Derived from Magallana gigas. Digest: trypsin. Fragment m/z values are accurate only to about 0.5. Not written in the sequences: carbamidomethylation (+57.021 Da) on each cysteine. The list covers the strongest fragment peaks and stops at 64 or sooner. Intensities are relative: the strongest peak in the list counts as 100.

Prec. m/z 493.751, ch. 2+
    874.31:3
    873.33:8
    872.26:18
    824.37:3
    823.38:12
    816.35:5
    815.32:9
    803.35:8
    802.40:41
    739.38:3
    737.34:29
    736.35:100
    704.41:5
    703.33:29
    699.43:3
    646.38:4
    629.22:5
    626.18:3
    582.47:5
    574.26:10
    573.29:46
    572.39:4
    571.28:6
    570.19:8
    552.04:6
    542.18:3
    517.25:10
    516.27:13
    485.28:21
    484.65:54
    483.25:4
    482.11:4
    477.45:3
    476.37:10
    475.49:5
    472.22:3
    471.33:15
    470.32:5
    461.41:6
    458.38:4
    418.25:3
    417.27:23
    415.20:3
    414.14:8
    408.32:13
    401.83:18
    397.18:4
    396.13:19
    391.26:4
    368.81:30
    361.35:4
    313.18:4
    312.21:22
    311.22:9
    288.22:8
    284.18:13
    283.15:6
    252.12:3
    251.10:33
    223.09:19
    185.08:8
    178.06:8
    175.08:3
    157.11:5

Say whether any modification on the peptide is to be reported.
No, nothing to report.

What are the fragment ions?
157.11 is y1-H2O | 175.08 is y1 | 223.09 is a2 | 251.10 is b2 | 288.22 is y2 | 368.81 is y6^2+ | 396.13 is b3-H2O | 397.18 is b3-H2O isotope | 414.14 is b3 | 415.20 is b3 isotope | 417.27 is y3 | 418.25 is y3 isotope | 484.65 is prec-H2O^2+ | 516.27 is y4 | 542.18 is a5 | 570.19 is b5 | 573.29 is y5 | 574.26 is y5 isotope | 736.35 is y6 | 737.34 is y6 isotope | 823.38 is y7 | 824.37 is y7 isotope

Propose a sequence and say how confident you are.
YSYGVELR (99%)